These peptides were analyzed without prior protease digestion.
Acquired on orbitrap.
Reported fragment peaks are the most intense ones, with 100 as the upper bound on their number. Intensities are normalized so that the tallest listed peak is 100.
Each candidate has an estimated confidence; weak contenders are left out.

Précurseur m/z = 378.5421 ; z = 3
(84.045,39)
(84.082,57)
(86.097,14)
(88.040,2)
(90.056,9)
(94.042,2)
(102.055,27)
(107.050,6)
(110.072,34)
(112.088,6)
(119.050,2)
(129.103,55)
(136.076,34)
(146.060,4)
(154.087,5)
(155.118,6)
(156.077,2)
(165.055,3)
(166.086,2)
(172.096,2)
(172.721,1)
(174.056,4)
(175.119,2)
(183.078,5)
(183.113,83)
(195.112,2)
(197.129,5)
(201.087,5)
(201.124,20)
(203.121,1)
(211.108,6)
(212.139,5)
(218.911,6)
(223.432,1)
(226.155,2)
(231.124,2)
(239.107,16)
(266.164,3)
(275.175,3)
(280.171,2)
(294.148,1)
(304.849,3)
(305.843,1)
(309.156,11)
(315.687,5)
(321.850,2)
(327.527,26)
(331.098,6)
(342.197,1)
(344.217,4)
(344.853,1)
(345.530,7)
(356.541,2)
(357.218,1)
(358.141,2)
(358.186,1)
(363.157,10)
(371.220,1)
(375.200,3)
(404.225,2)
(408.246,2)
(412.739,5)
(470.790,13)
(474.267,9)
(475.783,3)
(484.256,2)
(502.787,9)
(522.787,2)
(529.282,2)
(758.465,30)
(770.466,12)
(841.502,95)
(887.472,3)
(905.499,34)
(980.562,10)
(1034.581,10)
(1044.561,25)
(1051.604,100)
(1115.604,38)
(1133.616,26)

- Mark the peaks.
  y1 90.06
y3 375.20
y4 474.27
y5 2+ 315.69
y6 758.47
y7 905.50
y8 2+ 502.79
b8 1044.56
b8 2+ 522.79
y2-H2O 201.09
y6-NH3 2+ 371.22
y7-CH4SO 841.50
y8-CH4SO 2+ 470.79
b2-H2O 211.11
b3-H2O 358.14
b8-CH4SO 980.56
a1 102.06
a2 201.12
precursor 1133.62
imm. E-H2O 84.05
imm. K-NH3 84.08
imm. R-NH3 112.09

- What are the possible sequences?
  EVM[Oxidation]KRVREA, 99%

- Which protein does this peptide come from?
  Splicing regulatory glutamine/lysine-rich protein 1 (SREK1, Q8WXA9), residues 161 to 169.

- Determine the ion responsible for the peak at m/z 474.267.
  m/z 474.267 is assigned as y4, that is, the last 4 residues (VREA), charge 1+.

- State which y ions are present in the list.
  y1, y3, y4, y5, y6, y7 and y8.

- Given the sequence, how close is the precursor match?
  Referenced to the computed m/z of 378.5414, the error is +1.9 ppm.